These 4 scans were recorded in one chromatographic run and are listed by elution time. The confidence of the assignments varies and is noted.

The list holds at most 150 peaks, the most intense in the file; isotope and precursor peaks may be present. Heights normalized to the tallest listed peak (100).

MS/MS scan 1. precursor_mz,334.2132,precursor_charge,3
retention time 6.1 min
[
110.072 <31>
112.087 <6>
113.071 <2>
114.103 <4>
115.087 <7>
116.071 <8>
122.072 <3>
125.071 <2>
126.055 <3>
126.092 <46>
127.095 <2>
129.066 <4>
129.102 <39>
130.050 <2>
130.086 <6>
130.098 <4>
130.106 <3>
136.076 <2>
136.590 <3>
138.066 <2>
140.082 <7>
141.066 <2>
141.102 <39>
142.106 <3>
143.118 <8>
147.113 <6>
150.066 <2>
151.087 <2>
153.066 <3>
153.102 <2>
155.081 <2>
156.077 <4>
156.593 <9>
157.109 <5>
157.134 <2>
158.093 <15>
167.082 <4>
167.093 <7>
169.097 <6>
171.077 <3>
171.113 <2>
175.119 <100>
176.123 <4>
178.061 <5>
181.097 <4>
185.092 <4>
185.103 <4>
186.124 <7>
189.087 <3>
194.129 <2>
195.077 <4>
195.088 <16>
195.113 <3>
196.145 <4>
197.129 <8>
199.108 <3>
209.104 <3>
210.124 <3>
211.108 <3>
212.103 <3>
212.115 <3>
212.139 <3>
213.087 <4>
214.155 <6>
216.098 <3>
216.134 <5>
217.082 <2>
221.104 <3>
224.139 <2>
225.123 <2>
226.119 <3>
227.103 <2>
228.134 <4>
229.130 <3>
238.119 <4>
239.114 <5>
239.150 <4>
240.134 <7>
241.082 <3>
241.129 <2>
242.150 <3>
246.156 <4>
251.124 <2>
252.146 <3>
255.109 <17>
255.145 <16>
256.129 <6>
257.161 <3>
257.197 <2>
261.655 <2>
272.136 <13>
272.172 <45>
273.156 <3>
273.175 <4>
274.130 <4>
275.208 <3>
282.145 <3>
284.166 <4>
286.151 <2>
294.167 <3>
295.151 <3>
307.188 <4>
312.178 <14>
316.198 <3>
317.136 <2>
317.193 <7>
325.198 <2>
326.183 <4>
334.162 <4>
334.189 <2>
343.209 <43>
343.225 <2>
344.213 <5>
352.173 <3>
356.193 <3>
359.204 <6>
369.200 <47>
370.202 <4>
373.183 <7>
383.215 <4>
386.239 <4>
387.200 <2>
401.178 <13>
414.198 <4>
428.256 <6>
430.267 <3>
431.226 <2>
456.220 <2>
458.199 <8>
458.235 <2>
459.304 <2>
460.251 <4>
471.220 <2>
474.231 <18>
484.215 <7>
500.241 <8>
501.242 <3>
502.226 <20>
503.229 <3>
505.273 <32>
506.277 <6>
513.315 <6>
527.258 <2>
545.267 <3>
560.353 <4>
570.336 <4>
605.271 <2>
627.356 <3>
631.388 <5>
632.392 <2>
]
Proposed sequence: KQLATK[Methyl]AAR
Match probability: 85%
Also possible: anything else (15%)
PTMs: methylation on K6
Molecular formula: C43H81N15O12
Calculated mass: 999.6189 Da
Precursor error: -1.1 ppm
Bonds covered: 7 of 8
Order taken from the database: K1-Q2
Assigned peaks:
| m/z | ion |
|---|---|
| 112.09 | R-NH3 immonium |
| 157.11 | y1-H2O+ |
| 158.09 | y1-NH3+ |
| 175.12 | y1+ |
| 176.12 | y1+ isotope |
| 212.14 | b4-H2O++ |
| 229.13 | y2-NH3+ |
| 239.15 | b2-H2O+ |
| 240.13 | b2-NH3+ |
| 246.16 | y2+ |
| 257.16 | b2+ |
| 316.20 | y6++ |
| 317.19 | y3+ |
| 428.26 | y8-NH3++ |
| 459.30 | y4+ |
| 560.35 | y5+ |
| 631.39 | y6+ |
| 632.39 | y6+ isotope |

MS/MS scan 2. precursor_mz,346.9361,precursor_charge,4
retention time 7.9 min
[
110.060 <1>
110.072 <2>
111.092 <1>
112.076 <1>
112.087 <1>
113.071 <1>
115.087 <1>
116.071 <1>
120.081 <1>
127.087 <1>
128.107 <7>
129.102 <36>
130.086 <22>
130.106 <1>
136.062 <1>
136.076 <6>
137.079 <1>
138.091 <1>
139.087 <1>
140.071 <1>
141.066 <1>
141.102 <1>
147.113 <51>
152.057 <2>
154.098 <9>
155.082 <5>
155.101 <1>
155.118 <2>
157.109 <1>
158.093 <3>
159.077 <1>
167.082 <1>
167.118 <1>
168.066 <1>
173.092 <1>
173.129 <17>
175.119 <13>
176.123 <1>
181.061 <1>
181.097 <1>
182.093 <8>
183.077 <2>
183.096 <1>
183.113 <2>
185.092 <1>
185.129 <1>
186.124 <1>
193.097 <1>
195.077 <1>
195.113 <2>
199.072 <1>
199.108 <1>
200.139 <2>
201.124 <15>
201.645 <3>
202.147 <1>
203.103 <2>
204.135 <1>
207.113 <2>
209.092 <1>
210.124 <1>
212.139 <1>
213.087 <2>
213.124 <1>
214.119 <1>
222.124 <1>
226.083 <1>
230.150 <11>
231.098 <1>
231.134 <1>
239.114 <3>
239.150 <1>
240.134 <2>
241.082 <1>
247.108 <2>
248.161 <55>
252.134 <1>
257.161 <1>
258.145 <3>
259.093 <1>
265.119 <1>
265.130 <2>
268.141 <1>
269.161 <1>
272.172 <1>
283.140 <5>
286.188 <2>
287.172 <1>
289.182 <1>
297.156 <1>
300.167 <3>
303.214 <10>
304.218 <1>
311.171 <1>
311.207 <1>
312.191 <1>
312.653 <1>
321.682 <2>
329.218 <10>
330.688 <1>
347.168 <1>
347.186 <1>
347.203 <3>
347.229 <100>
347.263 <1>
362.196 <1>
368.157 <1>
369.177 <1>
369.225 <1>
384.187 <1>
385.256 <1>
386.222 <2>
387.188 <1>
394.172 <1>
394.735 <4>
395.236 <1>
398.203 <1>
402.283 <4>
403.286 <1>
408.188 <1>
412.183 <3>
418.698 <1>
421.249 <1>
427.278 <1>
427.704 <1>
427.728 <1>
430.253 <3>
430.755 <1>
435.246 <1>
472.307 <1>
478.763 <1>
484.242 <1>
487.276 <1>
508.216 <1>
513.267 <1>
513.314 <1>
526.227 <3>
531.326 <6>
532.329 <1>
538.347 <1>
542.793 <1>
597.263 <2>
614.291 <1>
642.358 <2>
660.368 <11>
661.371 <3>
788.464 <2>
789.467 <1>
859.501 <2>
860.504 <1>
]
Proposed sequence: QAT[Dehydrated]ENAKEEVKR
Match probability: 60%
Also possible: QATE[Dehydrated]NAKEEVKR (30%)
Too few site-determining ions to place the modification firmly.
Taxon: Mus musculus
Assigned peaks for the first candidate:
| m/z | ion |
|---|---|
| 112.09 | R-NH3 immonium |
| 157.11 | y1-H2O+ |
| 158.09 | y1-NH3+ |
| 175.12 | y1+ |
| 176.12 | y1+ isotope |
| 182.09 | b2-H2O+ |
| 183.08 | b2-NH3+ |
| 183.10 | b2-H2O+ isotope |
| 201.65 | y3++ |
| 202.15 | y3++ isotope |
| 257.16 | y4-H2O++ |
| 265.13 | b3-H2O+ |
| 283.14 | b3+ |
| 286.19 | y2-NH3+ |
| 287.17 | y7+++ |
| 303.21 | y2+ |
| 304.22 | y2+ isotope |
| 321.68 | y5-H2O++ |
| 330.69 | y5++ |
| 369.18 | int KEE-H2O |
| 384.19 | a4+ |
| 385.26 | y3-NH3+ |
| 386.22 | y6-NH3++ |
| 387.19 | int KEE |
| 394.17 | b4-H2O+ |
| 394.74 | y6++ |
| 395.24 | y6++ isotope |
| 402.28 | y3+ |
| 403.29 | y3+ isotope |
| 412.18 | b4+ |
| 418.70 | b8-H2O++ |
| 421.25 | y7-H2O++ |
| 427.70 | b8++ |
| 430.25 | y7++ |
| 430.76 | y7++ isotope |
| 478.76 | y8-NH3++ |
| 487.28 | y8++ |
| 508.22 | b5-H2O+ |
| 513.31 | y4-H2O+ |
| 526.23 | b5+ |
| 531.33 | y4+ |
| 532.33 | y4+ isotope |
| 542.79 | y9-H2O++ |
| 597.26 | b6+ |
| 642.36 | y5-H2O+ |
| 660.37 | y5+ |
| 661.37 | y5+ isotope |
| 788.46 | y6+ |
| 789.47 | y6+ isotope |
| 859.50 | y7+ |
| 860.50 | y7+ isotope |

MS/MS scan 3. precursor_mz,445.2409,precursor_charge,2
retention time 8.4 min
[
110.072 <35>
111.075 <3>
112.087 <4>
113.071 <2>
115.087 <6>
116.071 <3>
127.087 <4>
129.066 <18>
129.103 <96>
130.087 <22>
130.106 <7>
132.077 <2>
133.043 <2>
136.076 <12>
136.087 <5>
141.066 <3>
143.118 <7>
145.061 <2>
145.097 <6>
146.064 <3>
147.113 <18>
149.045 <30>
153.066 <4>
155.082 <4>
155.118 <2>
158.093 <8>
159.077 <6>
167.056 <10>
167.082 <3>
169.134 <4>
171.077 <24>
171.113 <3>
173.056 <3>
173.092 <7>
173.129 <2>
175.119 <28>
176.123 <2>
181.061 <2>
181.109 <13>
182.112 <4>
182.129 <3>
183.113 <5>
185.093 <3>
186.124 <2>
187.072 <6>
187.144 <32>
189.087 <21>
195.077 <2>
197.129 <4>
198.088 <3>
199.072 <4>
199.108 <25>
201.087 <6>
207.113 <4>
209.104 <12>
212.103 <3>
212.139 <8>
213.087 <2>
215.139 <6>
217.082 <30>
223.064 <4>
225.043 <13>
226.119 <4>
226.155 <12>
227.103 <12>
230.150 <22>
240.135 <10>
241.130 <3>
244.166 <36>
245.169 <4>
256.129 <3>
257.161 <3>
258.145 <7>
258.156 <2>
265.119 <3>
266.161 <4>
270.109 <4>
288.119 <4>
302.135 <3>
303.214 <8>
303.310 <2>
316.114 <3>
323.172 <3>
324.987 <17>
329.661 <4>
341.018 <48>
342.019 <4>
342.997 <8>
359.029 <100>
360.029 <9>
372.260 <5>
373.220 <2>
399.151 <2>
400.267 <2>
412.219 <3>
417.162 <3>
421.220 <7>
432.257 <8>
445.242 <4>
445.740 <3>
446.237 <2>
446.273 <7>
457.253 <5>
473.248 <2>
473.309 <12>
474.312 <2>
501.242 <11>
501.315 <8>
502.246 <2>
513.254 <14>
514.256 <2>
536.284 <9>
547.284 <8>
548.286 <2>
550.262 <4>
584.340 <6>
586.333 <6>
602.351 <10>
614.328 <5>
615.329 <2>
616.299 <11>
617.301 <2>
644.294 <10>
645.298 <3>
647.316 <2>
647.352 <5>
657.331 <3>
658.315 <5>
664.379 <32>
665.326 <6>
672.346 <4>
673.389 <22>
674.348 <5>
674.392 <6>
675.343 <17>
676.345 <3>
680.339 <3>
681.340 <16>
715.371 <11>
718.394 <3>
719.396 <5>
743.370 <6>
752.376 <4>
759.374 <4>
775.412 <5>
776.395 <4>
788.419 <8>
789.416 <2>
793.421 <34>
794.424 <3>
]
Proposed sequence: TDAETKPK
Match probability: 90%
PTMs: none
Molecular formula: C37H64N10O15
Calculated mass: 888.4553 Da
Precursor error: +13.5 ppm
Bonds covered: 7 of 7
Taxon: Mus musculus
Cleavage: one end was not made by the enzyme
Order taken from the database: none
Assigned peaks:
| m/z | ion |
|---|---|
| 129.10 | y1-H2O+ |
| 130.09 | y1-NH3+ |
| 130.11 | y1-H2O+ isotope |
| 147.11 | y1+ |
| 189.09 | a2+ |
| 199.07 | b2-H2O+ |
| 217.08 | b2+ |
| 226.16 | y2-H2O+ |
| 244.17 | y2+ |
| 245.17 | y2+ isotope |
| 270.11 | b3-H2O+ |
| 288.12 | b3+ |
| 372.26 | y3+ |
| 399.15 | b4-H2O+ |
| 417.16 | b4+ |
| 473.31 | y4+ |
| 474.31 | y4+ isotope |
| 584.34 | y5-H2O+ |
| 602.35 | y5+ |
| 673.39 | y6+ |
| 674.39 | y6+ isotope |
| 788.42 | y7+ |
| 789.42 | y7+ isotope |

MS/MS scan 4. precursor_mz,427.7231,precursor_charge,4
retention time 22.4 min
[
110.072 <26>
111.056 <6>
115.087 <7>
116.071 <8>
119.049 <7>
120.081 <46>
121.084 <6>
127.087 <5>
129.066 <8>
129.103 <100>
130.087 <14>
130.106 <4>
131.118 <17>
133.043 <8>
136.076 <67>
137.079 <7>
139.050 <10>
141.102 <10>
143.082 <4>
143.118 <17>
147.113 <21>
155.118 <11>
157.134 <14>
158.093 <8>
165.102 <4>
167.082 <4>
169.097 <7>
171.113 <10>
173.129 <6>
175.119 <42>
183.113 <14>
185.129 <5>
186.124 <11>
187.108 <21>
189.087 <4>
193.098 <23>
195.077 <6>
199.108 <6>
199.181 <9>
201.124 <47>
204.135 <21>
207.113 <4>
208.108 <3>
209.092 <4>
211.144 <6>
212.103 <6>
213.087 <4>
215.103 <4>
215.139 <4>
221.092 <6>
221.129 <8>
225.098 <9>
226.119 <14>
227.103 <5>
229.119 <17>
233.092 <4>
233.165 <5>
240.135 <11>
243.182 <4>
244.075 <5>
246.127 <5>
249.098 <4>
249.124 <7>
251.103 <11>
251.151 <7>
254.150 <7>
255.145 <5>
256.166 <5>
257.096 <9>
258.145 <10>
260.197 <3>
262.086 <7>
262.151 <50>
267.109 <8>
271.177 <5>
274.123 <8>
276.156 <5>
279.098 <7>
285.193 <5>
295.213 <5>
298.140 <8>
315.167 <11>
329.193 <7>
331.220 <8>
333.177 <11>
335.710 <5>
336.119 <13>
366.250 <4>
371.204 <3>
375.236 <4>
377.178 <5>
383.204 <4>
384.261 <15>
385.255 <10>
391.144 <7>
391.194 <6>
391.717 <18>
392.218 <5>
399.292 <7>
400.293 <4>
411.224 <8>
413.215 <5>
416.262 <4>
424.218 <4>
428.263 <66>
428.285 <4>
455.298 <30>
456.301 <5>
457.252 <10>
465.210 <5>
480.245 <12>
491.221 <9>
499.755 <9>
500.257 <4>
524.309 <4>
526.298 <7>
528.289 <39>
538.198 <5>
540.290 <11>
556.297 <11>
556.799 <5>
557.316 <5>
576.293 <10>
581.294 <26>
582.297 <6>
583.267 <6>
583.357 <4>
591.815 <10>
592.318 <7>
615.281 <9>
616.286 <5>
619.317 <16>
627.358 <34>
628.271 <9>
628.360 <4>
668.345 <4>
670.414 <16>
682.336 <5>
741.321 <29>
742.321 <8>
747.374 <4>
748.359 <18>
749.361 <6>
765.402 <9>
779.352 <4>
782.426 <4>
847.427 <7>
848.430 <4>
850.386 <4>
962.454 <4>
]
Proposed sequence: KALAAAGYDVEKNN[Deamidated]SR
Match probability: 95%
PTMs: deamidation on N14
Molecular formula: C72H118N22O26
Calculated mass: 1706.8588 Da
Precursor error: +2.6 ppm
Bonds covered: 11 of 15
Order taken from the database: K1-A4, A6-G7
Assigned peaks:
| m/z | ion |
|---|---|
| 136.08 | Y immonium |
| 137.08 | Y immonium isotope |
| 158.09 | y1-NH3+ |
| 175.12 | y1+ |
| 183.11 | b2-NH3+ |
| 207.11 | y5+++ |
| 256.17 | int ALA |
| 262.15 | y2+ |
| 295.21 | b3-H2O+ |
| 336.12 | int GYD |
| 366.25 | b4-H2O+ |
| 377.18 | y3+ |
| 384.26 | b4+ |
| 424.22 | y7++ |
| 455.30 | b5+ |
| 456.30 | b5+ isotope |
| 491.22 | y4+ |
| 583.36 | b7+ |
| 619.32 | y5+ |
| 748.36 | y6+ |
| 749.36 | y6+ isotope |
| 847.43 | y7+ |
| 848.43 | y7+ isotope |
| 962.45 | y8+ |

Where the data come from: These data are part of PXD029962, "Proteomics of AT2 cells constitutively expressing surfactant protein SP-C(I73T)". Sampled organism(s): Mus musculus. Experimental condition: strain: C57BL/6J; material: isolated lung alveolar type 2 cells; genotype: wild type (WT/CreERT). Digestion protease: trypsin. Instrument used: Q Exactive HF. Fragmentation used: HCD.